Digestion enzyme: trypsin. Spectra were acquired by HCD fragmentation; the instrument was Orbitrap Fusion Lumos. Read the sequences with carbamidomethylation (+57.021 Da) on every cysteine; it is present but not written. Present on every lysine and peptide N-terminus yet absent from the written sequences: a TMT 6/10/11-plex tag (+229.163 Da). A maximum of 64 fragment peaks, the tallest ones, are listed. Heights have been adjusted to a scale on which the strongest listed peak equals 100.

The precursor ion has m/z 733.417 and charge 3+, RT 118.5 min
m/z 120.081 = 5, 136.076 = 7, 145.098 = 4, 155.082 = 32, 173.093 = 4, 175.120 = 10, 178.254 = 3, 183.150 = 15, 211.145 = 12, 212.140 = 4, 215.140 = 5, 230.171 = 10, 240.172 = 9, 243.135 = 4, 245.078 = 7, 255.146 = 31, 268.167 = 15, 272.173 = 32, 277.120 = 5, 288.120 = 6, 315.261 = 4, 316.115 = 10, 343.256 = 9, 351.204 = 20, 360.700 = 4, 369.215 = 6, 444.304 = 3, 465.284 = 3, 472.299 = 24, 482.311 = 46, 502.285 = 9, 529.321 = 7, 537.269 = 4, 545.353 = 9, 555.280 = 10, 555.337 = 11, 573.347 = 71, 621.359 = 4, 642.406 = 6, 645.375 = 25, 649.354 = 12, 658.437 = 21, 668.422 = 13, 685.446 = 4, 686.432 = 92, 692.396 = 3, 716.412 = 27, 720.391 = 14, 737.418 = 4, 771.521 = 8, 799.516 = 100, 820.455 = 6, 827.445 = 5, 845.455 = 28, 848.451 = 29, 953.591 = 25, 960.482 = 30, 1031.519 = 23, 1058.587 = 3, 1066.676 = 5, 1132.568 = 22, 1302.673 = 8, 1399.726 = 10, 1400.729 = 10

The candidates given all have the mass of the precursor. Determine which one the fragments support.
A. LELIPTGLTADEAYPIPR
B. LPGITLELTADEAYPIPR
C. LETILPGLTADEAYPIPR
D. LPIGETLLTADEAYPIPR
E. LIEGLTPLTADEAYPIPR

It's C: LETILPGLTADEAYPIPR.

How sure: 0.99
Assigned peaks:
136.076  immonium Y
145.098  TA-CO internal
155.082  PG internal
173.093  TA internal
175.120  y(1)
183.150  LP-CO internal
211.145  LP internal
215.140  TI internal
230.171  cleaved tag
245.078  DE internal
255.146  y(2)-NH3
268.167  LPG internal
272.173  y(2)
288.120  TAD internal
315.261  a(1)
316.115  ADE internal
343.256  b(1)
369.215  PGLT internal
444.304  a(2)
465.284  y(4)-NH3
472.299  b(2)
482.311  y(4)
545.353  a(3)
555.280  PGLTAD internal
555.337  b(3)-H2O
573.347  b(3)
645.375  y(5)
658.437  a(4)
668.422  b(4)-H2O
686.432  b(4)
716.412  y(6)
771.521  a(5)
799.516  b(5)
827.445  y(7)-H2O
845.455  y(7)
953.591  b(7)
960.482  y(8)
1031.519  y(9)
1066.676  b(8)
1132.568  y(10)
1302.673  y(12)
1399.726  y(13)
1400.729  y(13) 13C